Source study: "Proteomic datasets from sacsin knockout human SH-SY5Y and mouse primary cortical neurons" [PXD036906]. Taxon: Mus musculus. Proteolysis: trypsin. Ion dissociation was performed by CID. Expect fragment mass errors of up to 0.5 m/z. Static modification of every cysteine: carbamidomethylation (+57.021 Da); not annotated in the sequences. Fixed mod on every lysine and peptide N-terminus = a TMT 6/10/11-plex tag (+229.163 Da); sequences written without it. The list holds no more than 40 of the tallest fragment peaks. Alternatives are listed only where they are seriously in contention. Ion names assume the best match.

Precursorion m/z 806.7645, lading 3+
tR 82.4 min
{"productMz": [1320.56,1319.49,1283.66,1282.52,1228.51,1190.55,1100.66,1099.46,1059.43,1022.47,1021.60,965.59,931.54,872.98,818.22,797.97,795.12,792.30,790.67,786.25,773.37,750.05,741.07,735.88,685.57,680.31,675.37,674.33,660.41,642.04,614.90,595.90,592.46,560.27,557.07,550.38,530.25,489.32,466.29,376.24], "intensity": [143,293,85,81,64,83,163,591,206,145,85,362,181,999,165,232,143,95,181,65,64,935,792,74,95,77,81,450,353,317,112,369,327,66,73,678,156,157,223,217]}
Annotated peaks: 376.24 [y1+]; 489.32 [y2+]; 560.27 [y3+]; 674.33 [y4+]; 773.37 [y5+]; 1099.46 [y8+]; 550.38 [y8++]; 1228.51 [y9+]; 614.90 [y9++]; 680.31 [y10++]; 818.22 [b5+]; 931.54 [b6+]; 466.29 [b6++]; 1059.43 [b7+]; 530.25 [b7++]; 1190.55 [b8+]; 595.90 [b8++]; 1319.49 [b9+]; 660.41 [b9++]; 872.98 [b13++]; 965.59 [b15++]; 1022.47 [b16++]; 792.30 [y12-NH3++ or y12-H2O++]; 675.37 [y4+ isotope]; 1100.66 [y8+ isotope]; 1320.56 [b9+ isotope]
Best candidate: ICSEVLQMEPDNVNALK
Assignment confidence: confident, 99%
Mods: only the fixed ones; Calculated mass: 2417.2700 Da; Intensity explained: 65%; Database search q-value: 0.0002; Observed mass: 2417.272 Da